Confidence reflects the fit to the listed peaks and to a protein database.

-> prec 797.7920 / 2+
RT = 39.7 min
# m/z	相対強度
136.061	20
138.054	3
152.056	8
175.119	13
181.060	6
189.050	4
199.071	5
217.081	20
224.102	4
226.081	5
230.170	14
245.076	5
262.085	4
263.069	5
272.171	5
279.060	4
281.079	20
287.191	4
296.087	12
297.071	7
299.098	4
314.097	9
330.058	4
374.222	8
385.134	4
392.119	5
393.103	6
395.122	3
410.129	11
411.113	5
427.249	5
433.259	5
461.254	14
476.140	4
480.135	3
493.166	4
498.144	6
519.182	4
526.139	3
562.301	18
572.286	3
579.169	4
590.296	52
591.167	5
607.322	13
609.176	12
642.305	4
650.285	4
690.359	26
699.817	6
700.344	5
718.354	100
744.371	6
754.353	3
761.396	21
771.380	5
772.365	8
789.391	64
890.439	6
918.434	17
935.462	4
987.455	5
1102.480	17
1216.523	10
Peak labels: 718.354 [b5]; 789.391 [b6]; 590.296 [b4]; 690.359 [a5]; 761.396 [a6]; 281.079 [y2]; 217.081 [y2-CH4SO]; 562.301 [a4]; 918.434 [b7]; 1102.480 [b9-H3PO4]; 461.254 [b3]; 230.170 [whole tag]; 1216.523 [b10-H3PO4]; 772.365 [b6-NH3]; 374.222 [b2]; 890.439 [a7]; 700.344 [b5-H2O]; 433.259 [a3]; 771.380 [b6-H2O]; 987.455 [b8-H3PO4]; 263.069 [y2-H2O]; 262.085 [int(NM(ox))]; 287.191 [b1]; 579.169 [y5-H3PO4]; 572.286 [b4-H2O]; 395.122 [y3]
Best hit: (tmt)-GSSEQAES(ph)DNM(ox)D [99%]
Mods: a TMT 6/10/11-plex tag on the N-terminus, phosphorylation on S8 and oxidation on M11
Elemental formula: C54[13C]4H93N15[15N]O32PS
Calculated monoisotopic mass: 1593.5705 Da
Precursor mass error: -0.6 ppm
Cleavages seen: 9 of 11
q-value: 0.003
Source protein: Interleukin enhancer-binding factor 3 (ILF3, Q12906)
Residues: 55-66
Termini: one end was not made by the enzyme
Stretches of unproven order: S8-D9, M11-D12

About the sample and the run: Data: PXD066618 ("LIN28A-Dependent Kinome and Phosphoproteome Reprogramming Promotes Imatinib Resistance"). Organism of origin: Homo sapiens. Sample details: material: cells; medium: IMDM with GlutaMAX and 10% fetal bovine serum; extract: pSer/pThr phosphopeptides (Ti4+-IMAC). Enzyme used for proteolysis: trypsin. Instrument and fragmentation method: Q Exactive Plus, HCD.